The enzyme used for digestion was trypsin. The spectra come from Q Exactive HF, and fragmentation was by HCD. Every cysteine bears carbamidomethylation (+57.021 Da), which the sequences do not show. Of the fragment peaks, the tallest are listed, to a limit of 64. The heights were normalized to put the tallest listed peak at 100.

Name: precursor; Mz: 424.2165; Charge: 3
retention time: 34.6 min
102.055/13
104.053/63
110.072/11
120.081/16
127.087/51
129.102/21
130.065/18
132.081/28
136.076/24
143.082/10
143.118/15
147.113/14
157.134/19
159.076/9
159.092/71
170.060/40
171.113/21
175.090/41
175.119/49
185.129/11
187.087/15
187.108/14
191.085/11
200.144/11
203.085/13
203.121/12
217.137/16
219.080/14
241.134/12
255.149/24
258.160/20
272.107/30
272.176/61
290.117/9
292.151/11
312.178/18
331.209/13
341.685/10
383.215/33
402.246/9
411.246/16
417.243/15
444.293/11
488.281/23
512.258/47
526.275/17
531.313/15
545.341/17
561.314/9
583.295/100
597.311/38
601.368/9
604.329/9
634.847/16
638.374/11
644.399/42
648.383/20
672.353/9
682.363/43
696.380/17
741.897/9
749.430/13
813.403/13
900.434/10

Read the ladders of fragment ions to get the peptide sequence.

From precursor m/z 424.2165 and charge 3+, the neutral mass comes to 1269.628 Da.

For the y series, read from the C-terminus and start from water plus a proton (19.018):
y1 175.119: +156.101 = R
y2 312.178: +137.059 = H
y3 383.215: +71.037 = A
y4 512.258: +129.043 = E
y5 583.295: +71.037 = A
y6 682.363: +99.068 = V
y7 813.403: +131.040 = M
y8 900.434: +87.031 = S
MH+ - last y ion: 370.20 = a gap of unknown composition

These singly charged ions give only part of the sequence: <gap 370.20>SMVAEAHR.

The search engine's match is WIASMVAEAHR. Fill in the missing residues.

370.20 Da is WIA, whose residues add up to 370.200.
The peptide's calculated mass is 1269.629 Da.

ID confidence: very high, 99%
Fragment assignments:
- y5, 583.30
- W immonium, 159.09
- M immonium, 104.05
- a2, 272.18
- y1, 175.12
- y4, 512.26
- y6, 682.36
- y3, 383.22
- int(ASM-H2O), 272.11
- y2, 312.18
- E immonium, 102.06
- y7, 813.40
- H immonium, 110.07
- y5 2+, 292.15
- y8, 900.43
- y6 2+, 341.69
- int(ASM), 290.12
Further peaks fit a co-eluting peptide: KEETLALALER (3+, m/z 424.91): y3 417.24, y4 488.28, y5 601.37, b6 672.35